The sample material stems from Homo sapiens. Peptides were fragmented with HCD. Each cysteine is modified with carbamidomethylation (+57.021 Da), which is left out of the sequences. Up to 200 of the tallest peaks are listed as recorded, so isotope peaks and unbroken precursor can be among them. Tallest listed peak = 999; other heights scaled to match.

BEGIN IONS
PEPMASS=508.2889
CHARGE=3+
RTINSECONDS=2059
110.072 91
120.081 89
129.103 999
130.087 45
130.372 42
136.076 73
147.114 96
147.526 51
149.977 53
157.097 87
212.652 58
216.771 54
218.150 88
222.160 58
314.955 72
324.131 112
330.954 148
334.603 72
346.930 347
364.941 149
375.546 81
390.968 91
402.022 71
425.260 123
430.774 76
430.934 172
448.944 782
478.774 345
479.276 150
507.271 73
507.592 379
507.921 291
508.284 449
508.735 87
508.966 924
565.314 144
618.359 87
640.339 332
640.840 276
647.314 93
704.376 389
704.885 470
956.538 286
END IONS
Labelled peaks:
mz,ion
147.114,y1
218.150,y2
129.103,y1-H2O
130.087,y1-NH3
508.284,precursor+++
136.076,immonium Y
Peptide: N[Deamidated]KTKELKDYALAK
ID confidence: low, 60%
Lower-ranked matches: none
Precursor neutral mass: 1521.845 Da